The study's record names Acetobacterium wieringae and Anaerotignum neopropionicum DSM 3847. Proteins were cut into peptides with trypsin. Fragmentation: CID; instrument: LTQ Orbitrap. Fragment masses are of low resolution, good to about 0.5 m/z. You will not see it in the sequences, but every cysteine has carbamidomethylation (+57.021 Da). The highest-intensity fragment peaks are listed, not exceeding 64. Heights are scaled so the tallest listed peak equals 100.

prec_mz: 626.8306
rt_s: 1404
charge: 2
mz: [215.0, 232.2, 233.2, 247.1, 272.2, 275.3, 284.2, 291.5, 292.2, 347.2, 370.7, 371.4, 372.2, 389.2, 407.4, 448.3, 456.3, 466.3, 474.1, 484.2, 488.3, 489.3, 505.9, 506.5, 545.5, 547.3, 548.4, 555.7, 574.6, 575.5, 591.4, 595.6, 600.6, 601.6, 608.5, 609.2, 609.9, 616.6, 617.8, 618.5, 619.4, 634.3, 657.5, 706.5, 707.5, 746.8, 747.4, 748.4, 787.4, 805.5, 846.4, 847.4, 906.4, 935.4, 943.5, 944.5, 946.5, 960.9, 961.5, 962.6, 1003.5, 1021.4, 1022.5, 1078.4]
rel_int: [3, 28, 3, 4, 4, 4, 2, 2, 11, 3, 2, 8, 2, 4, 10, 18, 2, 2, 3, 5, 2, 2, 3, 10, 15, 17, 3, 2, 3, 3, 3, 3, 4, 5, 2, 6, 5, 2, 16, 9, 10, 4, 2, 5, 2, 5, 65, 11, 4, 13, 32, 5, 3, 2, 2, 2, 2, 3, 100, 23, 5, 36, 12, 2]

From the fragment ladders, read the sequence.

At charge 2+, a precursor m/z of 626.8306 gives a neutral mass of 1251.647 Da.

Beginning at water plus a proton (19.018), read the y ions from the C-terminus:
y2 232.2: +213.2 = a gap that could be G + R, or N + V
y3 347.2: +115.0 = D
y4 448.3: +101.1 = T
y5 547.3: +99.0 = V
y6 634.3: +87.0 = S
y7 747.4: +113.1 = L/I
y8 846.4: +99.0 = V
y9 961.5: +115.1 = D
Last y ion to whole peptide (MH+): 291.2 = a gap that could be C(+57.02) + M, or K/Q + Y

From the N-terminus, the b series, with one proton (1.007) as its origin:
b2 292.2: +291.2 = a gap that could be C(+57.02) + M, or K/Q + Y
b3 407.4: +115.2 = D
b4 506.5: +99.1 = V
b5 619.4: +112.9 = L/I
b6 706.5: +87.1 = S
b7 805.5: +99.0 = V
b8 906.4: +100.9 = T
b9 1021.4: +115.0 = D
(MH+ - H2O) less the final b ion: 213.2 = a gap that could be G + R, or N + V

From these steps alone: {291.2}DVLSVTD{213.2}. L is written for L/I.

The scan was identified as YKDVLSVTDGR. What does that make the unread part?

Gap 291.2 -> YK (291.158)
Gap 213.2 -> GR (213.123)
The whole peptide comes to 1251.646 Da, against 1251.647 measured.

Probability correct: 0.99
Peak labels:
y2 +GR 232.2
y3 +D 347.2
y4 +T 448.3
y5 +V 547.3
y6 +S 634.3
y7 +L 747.4
y8 +V 846.4
y9 +D 961.5
y10^2 +K 545.5
b2 +YK 292.2
b3 +D 407.4
b4 +V 506.5
b5 +L 619.4
b6 +S 706.5
b7 +V 805.5
b8 +T 906.4
b9 +D 1021.4
y9-H2O 943.5
y9-NH3 944.5
b2-NH3 275.3
b3-H2O 389.2
b4-H2O 488.3
b7-H2O 787.4
b9-H2O 1003.5
a5 591.4
precursor-H2O^2 617.8
y5 13C 548.4
b6 13C 707.5
y7 13C 748.4
y8 13C 847.4
y9 13C 962.6
b9 13C 1022.5